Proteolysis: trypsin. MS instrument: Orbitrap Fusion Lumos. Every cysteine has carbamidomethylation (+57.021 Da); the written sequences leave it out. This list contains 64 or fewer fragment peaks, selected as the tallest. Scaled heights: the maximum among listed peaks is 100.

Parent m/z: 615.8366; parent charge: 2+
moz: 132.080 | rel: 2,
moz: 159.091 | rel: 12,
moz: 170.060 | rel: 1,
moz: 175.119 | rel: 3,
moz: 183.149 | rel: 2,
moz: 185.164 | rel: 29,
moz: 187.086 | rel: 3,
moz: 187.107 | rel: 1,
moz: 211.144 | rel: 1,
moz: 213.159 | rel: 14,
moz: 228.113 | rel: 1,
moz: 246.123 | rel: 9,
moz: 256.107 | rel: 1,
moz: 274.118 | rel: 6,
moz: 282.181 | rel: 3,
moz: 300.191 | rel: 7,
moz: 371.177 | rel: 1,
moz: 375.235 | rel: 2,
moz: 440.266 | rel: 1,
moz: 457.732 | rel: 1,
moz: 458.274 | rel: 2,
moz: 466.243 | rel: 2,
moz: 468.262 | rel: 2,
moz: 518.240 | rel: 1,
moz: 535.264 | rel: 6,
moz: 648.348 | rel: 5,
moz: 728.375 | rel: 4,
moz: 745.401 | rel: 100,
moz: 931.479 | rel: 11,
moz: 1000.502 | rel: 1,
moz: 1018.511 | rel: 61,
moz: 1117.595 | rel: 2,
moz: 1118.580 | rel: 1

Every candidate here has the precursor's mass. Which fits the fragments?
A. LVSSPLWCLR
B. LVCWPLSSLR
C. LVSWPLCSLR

The peptide is LVSWPLCSLR (C).

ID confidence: firm, 99%
Assigned peaks:
745.401: y6+
1018.511: y8+
185.164: a2+
213.159: b2+
159.091: immonium W
931.479: y7+
246.123: int(SW-CO)
300.191: b3+
535.264: y4+
274.118: int(SW)
648.348: y5+
728.375: y6-NH3+
175.119: y1+
282.181: b3-H2O+
375.235: y3+
183.149: int(PL-CO)
468.262: b4-H2O+
466.243: y7++
371.177: int(PLC)
256.107: int(SW-H2O)
187.107: int(VS)
457.732: y7-NH3++
211.144: int(PL)
1000.502: y8-H2O+
518.240: y4-NH3+